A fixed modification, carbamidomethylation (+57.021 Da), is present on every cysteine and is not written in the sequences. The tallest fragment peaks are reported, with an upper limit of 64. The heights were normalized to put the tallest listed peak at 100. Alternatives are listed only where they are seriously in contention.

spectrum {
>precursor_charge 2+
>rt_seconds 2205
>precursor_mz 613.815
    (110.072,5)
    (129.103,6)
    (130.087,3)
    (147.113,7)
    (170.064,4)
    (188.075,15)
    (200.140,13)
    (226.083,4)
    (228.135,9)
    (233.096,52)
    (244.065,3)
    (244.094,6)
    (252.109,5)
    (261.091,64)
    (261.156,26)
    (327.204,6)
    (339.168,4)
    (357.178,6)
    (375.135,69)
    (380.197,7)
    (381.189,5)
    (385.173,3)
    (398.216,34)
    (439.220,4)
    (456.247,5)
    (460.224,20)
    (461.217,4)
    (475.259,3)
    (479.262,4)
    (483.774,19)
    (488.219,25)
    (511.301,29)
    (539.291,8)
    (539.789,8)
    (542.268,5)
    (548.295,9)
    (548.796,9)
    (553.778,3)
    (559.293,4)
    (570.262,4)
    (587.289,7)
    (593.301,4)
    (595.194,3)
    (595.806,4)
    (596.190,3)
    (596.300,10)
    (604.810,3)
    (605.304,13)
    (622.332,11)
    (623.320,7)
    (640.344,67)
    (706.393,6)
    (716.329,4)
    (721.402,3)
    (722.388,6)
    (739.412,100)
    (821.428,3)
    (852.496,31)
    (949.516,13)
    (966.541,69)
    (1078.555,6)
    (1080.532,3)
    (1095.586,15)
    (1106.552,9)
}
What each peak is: 147.113 = y1, 261.156 = y2, 398.216 = y3, 511.301 = y4, 640.344 = y5, 739.412 = y6, 852.496 = y7, 966.541 = y8, 483.774 = y8++, 1095.586 = y9, 548.295 = y9++, 261.091 = b2, 375.135 = b3, 488.219 = b4, 587.289 = b5, 716.329 = b6, 129.103 = y1-H2O, 130.087 = y1-NH3, 381.189 = y3-NH3, 622.332 = y5-H2O, 623.320 = y5-NH3, 721.402 = y6-H2O, 722.388 = y6-NH3, 949.516 = y8-NH3, 475.259 = y8-NH3++, 1078.555 = y9-NH3, 539.291 = y9-H2O++, 570.262 = b5-NH3, 233.096 = a2, 460.224 = a4, 559.293 = a5, 604.810 = prec-H2O++, 605.304 = prec-NH3++, 200.140 = NL-CO internal, 226.083 = EN-H2O internal, 228.135 = NL internal, 244.094 = EN internal, 252.109 = HN internal, 327.204 = NLV internal, 339.168 = ENL-H2O internal, 357.178 = ENL internal, 380.197 = ELH internal, 456.247 = ENLV internal, 479.262 = VELH internal, 110.072 = Imm-H, 539.789 = y9-H2O++ isotope, 548.796 = y9++ isotope
Likeliest peptide: MENLVELHNK
Estimated confidence: almost certain, 99%
Other candidates: none
Modifications: none
Monoisotopic mass: 1225.6125 Da
Bonds covered: 9 of 9
Source protein: Tubby-related protein 3 (TULP3, O75386)
Species: Homo sapiens
Order taken from the database: none

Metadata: Sampled organism(s): Homo sapiens. Peptide fragmentation: HCD.